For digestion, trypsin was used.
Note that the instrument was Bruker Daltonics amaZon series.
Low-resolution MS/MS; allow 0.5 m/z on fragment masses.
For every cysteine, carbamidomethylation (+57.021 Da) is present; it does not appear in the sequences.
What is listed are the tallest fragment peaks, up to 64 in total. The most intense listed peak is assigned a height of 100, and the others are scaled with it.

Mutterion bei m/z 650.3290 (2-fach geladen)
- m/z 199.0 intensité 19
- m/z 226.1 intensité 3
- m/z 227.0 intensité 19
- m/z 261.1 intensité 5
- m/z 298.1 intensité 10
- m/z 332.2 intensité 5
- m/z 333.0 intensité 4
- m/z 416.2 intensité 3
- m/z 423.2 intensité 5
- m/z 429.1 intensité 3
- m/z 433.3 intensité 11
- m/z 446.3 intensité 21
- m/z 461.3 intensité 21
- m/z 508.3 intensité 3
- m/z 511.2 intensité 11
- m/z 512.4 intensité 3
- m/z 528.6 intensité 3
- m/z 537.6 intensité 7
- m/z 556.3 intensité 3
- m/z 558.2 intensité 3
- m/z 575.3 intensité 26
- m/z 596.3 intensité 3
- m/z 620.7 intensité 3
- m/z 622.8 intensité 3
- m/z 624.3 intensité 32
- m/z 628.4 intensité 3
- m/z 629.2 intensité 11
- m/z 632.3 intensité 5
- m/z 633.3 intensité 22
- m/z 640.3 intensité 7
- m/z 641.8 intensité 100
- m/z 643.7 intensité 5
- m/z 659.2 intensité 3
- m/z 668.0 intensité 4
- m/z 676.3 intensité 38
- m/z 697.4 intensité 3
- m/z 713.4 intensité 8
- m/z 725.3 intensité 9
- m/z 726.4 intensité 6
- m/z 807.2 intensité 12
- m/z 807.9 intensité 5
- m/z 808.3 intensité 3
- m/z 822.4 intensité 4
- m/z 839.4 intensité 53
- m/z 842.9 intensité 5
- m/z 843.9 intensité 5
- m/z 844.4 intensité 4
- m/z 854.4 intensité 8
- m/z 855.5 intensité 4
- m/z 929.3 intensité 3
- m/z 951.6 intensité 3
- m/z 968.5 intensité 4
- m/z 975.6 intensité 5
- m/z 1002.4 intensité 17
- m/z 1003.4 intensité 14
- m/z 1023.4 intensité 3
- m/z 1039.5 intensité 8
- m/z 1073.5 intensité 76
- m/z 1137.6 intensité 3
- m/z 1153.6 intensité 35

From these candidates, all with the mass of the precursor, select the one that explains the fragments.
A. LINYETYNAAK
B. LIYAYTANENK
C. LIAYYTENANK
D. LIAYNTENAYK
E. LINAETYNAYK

Answer: C

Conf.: 99%
Assigned peaks: 641.8 = p-H2O++, 1073.5 = y9+, 839.4 = y7+, 676.3 = y6+, 1153.6 = b10+, 624.3 = b5+, 575.3 = y5+, 461.3 = b4+, 446.3 = y4+, 227.0 = b2+, 1002.4 = y8+, 1003.4 = y8+ 13C, 433.3 = a4+, 298.1 = b3+, 725.3 = b6+, 1039.5 = b9+, 854.4 = b7+, 261.1 = y2+, 332.2 = y3+, 855.5 = b7+ 13C, 822.4 = y7-NH3+, 968.5 = b8+, 659.2 = y6-NH3+, 697.4 = a6+, 951.6 = b8-NH3+, 558.2 = y5-NH3+